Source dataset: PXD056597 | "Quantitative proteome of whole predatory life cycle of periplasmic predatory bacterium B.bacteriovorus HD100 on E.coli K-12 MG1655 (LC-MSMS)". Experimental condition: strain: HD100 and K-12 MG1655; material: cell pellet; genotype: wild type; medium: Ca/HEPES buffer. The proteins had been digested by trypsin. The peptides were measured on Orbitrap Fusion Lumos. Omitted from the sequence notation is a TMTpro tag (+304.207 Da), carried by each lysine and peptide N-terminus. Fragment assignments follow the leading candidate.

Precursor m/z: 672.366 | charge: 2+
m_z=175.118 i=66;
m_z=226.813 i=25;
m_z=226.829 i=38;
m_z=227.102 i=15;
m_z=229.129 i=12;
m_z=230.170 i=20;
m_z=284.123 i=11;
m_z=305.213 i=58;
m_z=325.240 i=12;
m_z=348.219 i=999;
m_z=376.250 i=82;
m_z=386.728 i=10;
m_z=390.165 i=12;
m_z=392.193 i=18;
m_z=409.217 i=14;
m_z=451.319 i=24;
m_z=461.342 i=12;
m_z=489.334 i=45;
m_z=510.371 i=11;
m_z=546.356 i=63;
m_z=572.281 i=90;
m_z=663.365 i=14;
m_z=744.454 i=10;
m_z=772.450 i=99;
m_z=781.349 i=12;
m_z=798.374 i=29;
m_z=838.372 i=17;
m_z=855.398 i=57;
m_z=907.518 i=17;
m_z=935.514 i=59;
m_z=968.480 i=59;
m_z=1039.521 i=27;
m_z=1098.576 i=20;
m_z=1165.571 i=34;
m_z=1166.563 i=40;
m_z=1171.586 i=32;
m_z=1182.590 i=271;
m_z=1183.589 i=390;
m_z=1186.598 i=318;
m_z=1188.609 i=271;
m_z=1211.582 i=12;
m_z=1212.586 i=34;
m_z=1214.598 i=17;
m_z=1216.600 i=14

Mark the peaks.
175.12 [y1 +R]; 409.22 [y3 +YA]; 572.28 [y4 +Y]; 798.37 [y6 +PE]; 855.40 [y7 +G]; 968.48 [y8 +L]; 376.25 [b1 +A]; 489.33 [b2 +L]; 546.36 [b3 +G]; 772.45 [b5 +PE]; 935.51 [b6 +Y]; 1098.58 [b7 +Y]; 229.13 [y2-NH3]; 392.19 [y3-NH3]; 781.35 [y6-NH3]; 838.37 [y7-NH3]; 461.34 [a2]; 744.45 [a5]; 907.52 [a6]; 663.37 [parent-H2O++]; 284.12 [int GPE]; 390.17 [int PEY]; 305.21 [whole tag]

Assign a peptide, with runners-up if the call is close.
ALGPEYYAR
Chance of being right: 99%
Lower-ranked matches: none

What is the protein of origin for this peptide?
histidine kinase (Bd1657, Q6MMH4), residues 54 to 62.

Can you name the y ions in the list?
y1, y3, y4, y6, y7 and y8.